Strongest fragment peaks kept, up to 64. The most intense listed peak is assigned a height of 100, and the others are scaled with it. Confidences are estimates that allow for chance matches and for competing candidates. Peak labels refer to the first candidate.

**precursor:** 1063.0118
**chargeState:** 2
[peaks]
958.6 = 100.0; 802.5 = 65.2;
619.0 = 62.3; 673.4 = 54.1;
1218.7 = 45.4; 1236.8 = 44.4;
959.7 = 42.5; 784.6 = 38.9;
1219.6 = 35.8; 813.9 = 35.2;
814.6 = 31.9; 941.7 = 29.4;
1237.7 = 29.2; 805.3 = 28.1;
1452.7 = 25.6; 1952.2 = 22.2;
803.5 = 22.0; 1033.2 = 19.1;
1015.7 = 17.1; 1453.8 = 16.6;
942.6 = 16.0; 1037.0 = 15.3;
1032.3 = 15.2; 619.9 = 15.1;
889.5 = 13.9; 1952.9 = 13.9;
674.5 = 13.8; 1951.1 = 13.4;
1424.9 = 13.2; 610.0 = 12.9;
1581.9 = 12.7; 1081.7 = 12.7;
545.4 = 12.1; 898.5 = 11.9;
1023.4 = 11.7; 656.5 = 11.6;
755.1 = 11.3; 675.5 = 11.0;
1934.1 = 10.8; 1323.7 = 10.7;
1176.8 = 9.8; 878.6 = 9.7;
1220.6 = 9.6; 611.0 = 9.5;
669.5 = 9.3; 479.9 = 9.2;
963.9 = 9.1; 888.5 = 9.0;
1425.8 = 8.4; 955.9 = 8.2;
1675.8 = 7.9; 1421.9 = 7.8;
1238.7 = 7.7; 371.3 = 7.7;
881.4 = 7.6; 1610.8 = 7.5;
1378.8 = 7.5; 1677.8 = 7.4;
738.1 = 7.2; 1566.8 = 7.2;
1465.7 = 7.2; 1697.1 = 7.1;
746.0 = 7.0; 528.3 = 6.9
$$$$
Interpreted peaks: 545.4 y4 | 673.4 y5 +K | 802.5 y6 +E | 958.6 y7 +R | 1236.8 y9 +YD | 619.0 y9 2+ | 813.9 y13 2+ | 878.6 y14 2+ +E | 963.9 y16 2+ +VA | 889.5 b9 | 1323.7 b12 +YDR | 1452.7 b13 +E | 1951.1 b17 | 528.3 y4-NH3 | 656.5 y5-NH3 | 941.7 y7-NH3 | 610.0 y9-H2O 2+ | 1421.9 y11-NH3 | 669.5 b7-H2O | 1675.8 b15-H2O | 674.5 y5 M+1 | 803.5 y6 M+1 | 942.6 y7-NH3 M+1 | 959.7 y7 M+1 | 1237.7 y9 M+1 | 1453.8 b13 M+1
Assignment: AQVAETSSDYDREKLQER
Match probability: 99%
Next best: -
Molecular formula: C87H141N27O35
Explained intensity: 56%
Backbone bonds with an ion: 9 of 17
Neutral mass: 2124.009 Da

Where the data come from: The proteins were cleaved with trypsin. Instrument of acquisition: LTQ Orbitrap Velos. Fragment m/z values are accurate only to about 0.5.